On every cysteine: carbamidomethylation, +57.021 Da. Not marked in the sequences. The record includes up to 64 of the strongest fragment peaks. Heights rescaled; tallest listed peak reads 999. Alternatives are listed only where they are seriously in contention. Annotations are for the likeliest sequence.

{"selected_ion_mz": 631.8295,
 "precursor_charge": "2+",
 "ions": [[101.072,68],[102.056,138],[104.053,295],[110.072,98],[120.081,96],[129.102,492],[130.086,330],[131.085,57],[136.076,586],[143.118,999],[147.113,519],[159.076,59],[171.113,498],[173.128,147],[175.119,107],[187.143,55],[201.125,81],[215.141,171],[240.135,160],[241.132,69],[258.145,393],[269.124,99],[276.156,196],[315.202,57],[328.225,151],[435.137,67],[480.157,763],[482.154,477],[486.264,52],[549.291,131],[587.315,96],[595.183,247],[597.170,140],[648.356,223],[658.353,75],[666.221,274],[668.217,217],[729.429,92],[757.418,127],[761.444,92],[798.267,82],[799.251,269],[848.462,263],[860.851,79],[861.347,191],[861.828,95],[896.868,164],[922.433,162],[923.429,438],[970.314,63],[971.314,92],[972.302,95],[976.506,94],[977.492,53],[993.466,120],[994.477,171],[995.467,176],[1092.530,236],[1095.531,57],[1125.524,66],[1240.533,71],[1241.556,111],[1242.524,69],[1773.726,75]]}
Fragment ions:
104.053: Imm-M
848.462: y8
648.356: y6
549.291: y5
175.119: y1
269.124: b4-H2O
587.315: y12-H2O^2+
976.506: y9
761.444: y7
101.072: a2
Possible sequences:
- AGGTQSIVAAMTR (0.90)
Molecular formula: C51H91N17O18S
Error: -0.3 ppm
Explained intensity: 12%
Bonds covered: 6 of 12
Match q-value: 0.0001
Protein: Armadillo repeat-containing protein 6 (Armc6, A0A9K3Y7P0)
Precursor neutral mass: 1261.644 Da
Residues the ladder does not order: A1-T4, A9-T12

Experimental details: The sample derives from Rattus norvegicus. Sample details: material: primary hippocampal neurons, immunoprecipitate; time: 10 days in vitro. Protease used: trypsin. The spectra were recorded on Q Exactive HF-X. Multiply charged fragments may be listed at their singly charged m/z, since the data were charge-deconvoluted.